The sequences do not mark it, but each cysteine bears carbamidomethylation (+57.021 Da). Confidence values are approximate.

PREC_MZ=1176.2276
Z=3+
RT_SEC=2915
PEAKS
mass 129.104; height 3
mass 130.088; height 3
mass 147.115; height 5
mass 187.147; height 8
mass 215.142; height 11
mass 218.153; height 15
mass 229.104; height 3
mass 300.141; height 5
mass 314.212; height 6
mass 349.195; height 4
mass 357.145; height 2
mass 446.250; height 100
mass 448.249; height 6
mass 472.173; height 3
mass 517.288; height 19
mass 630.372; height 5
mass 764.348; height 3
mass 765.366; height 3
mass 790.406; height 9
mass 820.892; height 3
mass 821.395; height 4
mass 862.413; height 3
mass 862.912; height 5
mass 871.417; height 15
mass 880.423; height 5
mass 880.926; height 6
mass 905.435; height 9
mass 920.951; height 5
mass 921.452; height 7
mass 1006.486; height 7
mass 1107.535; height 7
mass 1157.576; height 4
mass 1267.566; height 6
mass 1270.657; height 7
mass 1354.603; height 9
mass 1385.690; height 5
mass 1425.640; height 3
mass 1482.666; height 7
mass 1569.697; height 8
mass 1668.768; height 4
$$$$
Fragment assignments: {"y1-H2O": 129.104, "y1-NH3": 130.088, "y1": 147.115, "a2": 187.147, "b2": 215.142, "y2": 218.153, "int. PM": 229.104, "int. APM": 300.141, "b3": 314.212, "y3": 349.195, "y4": 446.250, "y5": 517.288, "y6": 630.372, "y7": 790.406, "b15-H2O++": 820.892, "b15-H2O++ 13C": 821.395, "b16-H2O++": 871.417, "b16++": 880.423, "b16++ 13C": 880.926, "y8": 905.435, "b17-H2O++": 920.951, "b17-NH3++": 921.452, "y9": 1006.486, "y10": 1107.535, "b10": 1157.576, "y11": 1267.566, "b11": 1270.657, "y12": 1354.603, "b12": 1385.690, "y13": 1425.640, "y14": 1482.666, "y15": 1569.697, "y16": 1668.768}
Best hit: TIVYNVNHSELDGSETVVSGASCTTN[Deamidated]CLAPMAK (confidence 99%)
Modified residues: deamidation on N26 | Chemical formula: C146H236N40O55S3 | Error: +15.5 ppm | Cleavages seen: 22 of 32 | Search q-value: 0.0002 | Neutral mass: 3525.661 Da

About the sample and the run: Conditions of this sample: material: bacterial cells; medium: meat simulation medium; time: exponential growth phase. Protease for the digest: trypsin. MS instrument: Q Exactive HF-X | fragmentation: HCD.